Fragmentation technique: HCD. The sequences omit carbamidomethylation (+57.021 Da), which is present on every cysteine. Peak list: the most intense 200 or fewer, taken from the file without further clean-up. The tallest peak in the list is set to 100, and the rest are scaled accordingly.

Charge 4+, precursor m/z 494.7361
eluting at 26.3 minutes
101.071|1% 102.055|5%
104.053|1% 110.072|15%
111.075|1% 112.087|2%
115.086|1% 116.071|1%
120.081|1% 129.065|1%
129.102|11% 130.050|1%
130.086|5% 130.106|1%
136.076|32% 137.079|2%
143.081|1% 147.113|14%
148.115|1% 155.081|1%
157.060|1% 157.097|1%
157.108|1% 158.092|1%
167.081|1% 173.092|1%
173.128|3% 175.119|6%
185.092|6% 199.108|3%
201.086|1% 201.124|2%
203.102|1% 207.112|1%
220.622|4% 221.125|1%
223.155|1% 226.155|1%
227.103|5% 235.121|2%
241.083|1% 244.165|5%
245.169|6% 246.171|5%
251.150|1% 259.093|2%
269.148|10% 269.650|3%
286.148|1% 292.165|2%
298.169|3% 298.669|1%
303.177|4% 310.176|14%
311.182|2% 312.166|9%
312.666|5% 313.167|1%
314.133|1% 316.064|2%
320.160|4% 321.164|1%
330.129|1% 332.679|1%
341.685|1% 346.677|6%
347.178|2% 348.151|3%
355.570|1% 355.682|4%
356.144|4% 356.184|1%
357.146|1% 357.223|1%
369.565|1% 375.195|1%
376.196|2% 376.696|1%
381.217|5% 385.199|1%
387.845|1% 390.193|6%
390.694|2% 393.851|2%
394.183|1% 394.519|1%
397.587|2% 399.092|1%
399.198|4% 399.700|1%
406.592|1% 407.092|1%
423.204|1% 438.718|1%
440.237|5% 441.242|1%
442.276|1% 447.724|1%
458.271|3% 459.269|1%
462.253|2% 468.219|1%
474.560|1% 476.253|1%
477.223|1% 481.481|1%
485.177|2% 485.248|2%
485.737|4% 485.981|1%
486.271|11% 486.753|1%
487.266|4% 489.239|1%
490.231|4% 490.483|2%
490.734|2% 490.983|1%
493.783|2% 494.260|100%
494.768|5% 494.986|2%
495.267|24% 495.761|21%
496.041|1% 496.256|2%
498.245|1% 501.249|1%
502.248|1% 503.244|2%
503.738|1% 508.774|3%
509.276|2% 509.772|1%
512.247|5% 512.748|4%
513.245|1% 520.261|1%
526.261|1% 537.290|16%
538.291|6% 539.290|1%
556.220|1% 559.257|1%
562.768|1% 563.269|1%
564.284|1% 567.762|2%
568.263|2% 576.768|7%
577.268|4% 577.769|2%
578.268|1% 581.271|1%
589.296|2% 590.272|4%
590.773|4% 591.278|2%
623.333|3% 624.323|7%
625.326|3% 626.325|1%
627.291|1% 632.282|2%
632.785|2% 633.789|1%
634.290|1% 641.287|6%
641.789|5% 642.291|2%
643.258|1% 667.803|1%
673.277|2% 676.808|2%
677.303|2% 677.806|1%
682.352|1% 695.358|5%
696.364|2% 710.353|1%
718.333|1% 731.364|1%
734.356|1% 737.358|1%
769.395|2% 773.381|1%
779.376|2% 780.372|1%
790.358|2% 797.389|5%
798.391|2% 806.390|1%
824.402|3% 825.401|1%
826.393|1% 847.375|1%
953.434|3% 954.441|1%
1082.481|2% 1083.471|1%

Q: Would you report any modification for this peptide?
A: No, none.

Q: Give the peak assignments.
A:
- y(1), 175.119
- y(2), 303.177
- y(3), 440.237
- y(3)++, 220.622
- y(4), 537.290
- y(4)++, 269.148
- y(5), 624.323
- y(6), 695.358
- y(7), 824.402
- y(8), 953.434
- y(8)++, 477.223
- y(9), 1082.481
- y(10)++, 590.272
- y(10)+++, 393.851
- b(3), 357.223
- b(4), 486.271
- b(5)++, 312.166
- b(6), 710.353
- b(6)++, 355.682
- b(7), 797.389
- b(7)++, 399.198
- b(8)++, 447.724
- b(9)++, 512.247
- b(10)++, 576.768
- b(11)++, 641.287
- b(12)++, 676.808
- y(1)-H2O, 157.108
- y(1)-NH3, 158.092
- y(2)-NH3, 286.148
- y(4)-NH3, 520.261
- y(7)-H2O, 806.390
- y(8)-H2O++, 468.219
- y(10)-H2O++, 581.271
- b(4)-NH3++, 235.121
- b(6)-H2O++, 346.677
- b(7)-H2O, 779.376
- b(7)-H2O++, 390.193
- b(8)-H2O++, 438.718
- b(9)-H2O++, 503.244
- b(9)-NH3++, 503.738
- b(10)-H2O++, 567.762
- b(11)-H2O++, 632.282
- b(12)-H2O++, 667.803
- a(4), 458.271
- a(7), 769.395
- precursor-H2O++++, 490.231
- precursor-NH3++++, 490.483
- SP-CO internal, 157.097
- SP-H2O internal, 167.081
- EA-CO internal, 173.092
- LS-CO internal, 173.128
- SP internal, 185.092
- PE-CO internal, 199.108
- EA internal, 201.086
- LS internal, 201.124
- PE internal, 227.103
- EE-H2O internal, 241.083
- EE internal, 259.093
- SPE internal, 314.133
- EEA internal, 330.129
- PEE internal, 356.144
- PEEEA internal, 556.220
- PEEEAS internal, 643.258
- Q immonium, 101.071
- E immonium, 102.055
- H immonium, 110.072
- R-NH3 immonium, 112.087
- H immonium M+1, 111.075
- y(3)++ M+1, 221.125
- y(4)++ M+1, 269.650
- b(5)++ M+1, 312.666
- b(5)++ M+2, 313.167
- b(6)-H2O++ M+1, 347.178
- b(6)++ M+1, 356.184
- PEE internal M+1, 357.146
- b(7)-H2O++ M+1, 390.694
- y(10)+++ M+1, 394.183
- y(10)+++ M+2, 394.519
- b(7)++ M+1, 399.700
- y(3) M+1, 441.242
- precursor-NH3++++ M+1, 490.734
- precursor-NH3++++ M+2, 490.983
- b(9)++ M+1, 512.748
- b(9)++ M+2, 513.245
- y(4) M+1, 538.291
- y(4) M+2, 539.290
- b(10)-H2O++ M+1, 568.263
- b(10)++ M+1, 577.268
- b(10)++ M+2, 577.769
- b(10)++ M+3, 578.268
- y(10)++ M+1, 590.773
- y(10)++ M+2, 591.278
- y(5) M+1, 625.326
- y(5) M+2, 626.325
- b(11)-H2O++ M+1, 632.785
- b(11)++ M+1, 641.789
- b(11)++ M+2, 642.291
- y(6) M+1, 696.364
- b(7) M+1, 798.391
- y(7) M+1, 825.401
- y(8) M+1, 954.441

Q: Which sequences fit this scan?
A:
1) RLSEHSSPEEEASPHQR 0.99

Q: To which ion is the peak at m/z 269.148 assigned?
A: What appears at m/z 269.148 is y(4)++, namely the last 4 residues (PHQR), charge 2+.

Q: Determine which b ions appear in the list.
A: b3, b4, b5, b6, b7, b8, b9, b10, b11 and b12.

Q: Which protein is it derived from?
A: Protein phosphatase 1 regulatory subunit 1B (PPP1R1B, Q9UD71), residues 40 to 56.

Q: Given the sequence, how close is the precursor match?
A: Calc. m/z 494.7359, error +0.5 ppm.